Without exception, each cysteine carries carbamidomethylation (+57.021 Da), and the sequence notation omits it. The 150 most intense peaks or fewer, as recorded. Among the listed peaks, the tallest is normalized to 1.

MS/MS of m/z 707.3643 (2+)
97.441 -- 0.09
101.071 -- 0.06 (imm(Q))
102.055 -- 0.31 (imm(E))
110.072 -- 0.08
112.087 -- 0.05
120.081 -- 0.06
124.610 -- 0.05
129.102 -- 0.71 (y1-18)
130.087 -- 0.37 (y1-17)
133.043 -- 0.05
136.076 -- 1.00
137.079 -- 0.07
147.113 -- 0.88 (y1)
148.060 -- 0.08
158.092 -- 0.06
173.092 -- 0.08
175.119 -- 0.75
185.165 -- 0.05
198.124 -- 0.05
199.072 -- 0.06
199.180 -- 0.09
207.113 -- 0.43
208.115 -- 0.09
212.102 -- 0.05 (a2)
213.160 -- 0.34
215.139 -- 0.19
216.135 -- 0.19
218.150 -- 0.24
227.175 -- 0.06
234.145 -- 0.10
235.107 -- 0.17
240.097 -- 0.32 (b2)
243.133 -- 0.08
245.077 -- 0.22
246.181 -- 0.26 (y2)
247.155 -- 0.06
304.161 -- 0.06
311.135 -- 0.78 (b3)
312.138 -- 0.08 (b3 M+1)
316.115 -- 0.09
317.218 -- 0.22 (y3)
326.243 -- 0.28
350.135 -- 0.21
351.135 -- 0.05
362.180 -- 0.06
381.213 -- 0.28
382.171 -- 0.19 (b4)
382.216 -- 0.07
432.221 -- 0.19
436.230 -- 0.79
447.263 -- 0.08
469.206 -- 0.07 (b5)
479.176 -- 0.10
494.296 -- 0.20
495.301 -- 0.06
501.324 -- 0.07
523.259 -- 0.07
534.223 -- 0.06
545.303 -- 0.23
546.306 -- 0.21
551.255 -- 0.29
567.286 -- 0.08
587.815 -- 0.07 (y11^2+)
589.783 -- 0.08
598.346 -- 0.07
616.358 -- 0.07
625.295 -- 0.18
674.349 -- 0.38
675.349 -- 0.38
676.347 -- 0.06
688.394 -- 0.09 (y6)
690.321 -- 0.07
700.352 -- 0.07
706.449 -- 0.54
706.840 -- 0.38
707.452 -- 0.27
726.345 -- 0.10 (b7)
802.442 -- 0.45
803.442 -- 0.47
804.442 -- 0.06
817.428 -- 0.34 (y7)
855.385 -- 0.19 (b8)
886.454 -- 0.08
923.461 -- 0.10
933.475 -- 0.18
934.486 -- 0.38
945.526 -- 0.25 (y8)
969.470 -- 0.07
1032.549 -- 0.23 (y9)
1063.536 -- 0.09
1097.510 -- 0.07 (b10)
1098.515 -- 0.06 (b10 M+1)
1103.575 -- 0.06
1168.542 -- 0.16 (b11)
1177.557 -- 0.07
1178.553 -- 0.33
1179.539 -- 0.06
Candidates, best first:
1. (pyro)-QQAASKEELEAVK (99%)
PTMs: cyclisation to pyroglutamate on the N-terminus; Calculated monoisotopic mass: 1412.7147 Da; Intensity explained: 31%; Neutral mass: 1412.714 Da
Probably mixed in: YADEMKEIQER [z=2] - y1 175.119, b2 235.107, y2 304.161, b3 350.135, y3 432.221, b4 479.176, y4 545.303, y5 674.349, y6 802.442, y7 933.475, y9 1177.557

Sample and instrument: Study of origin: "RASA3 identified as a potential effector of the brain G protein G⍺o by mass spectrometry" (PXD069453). The sample material stems from Mus musculus. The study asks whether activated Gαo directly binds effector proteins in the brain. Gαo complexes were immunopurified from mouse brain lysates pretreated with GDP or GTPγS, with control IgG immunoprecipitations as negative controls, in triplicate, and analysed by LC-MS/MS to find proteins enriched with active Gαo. Conditions of this sample: material: whole brain lysate immunoprecipitate; treatment: anti-Gαo IP, GDP; dose: 100 µM nucleotide; extract: gel plug in-gel tryptic digest. The proteins underwent trypsin digestion. Instrument for these spectra: Q Exactive Plus.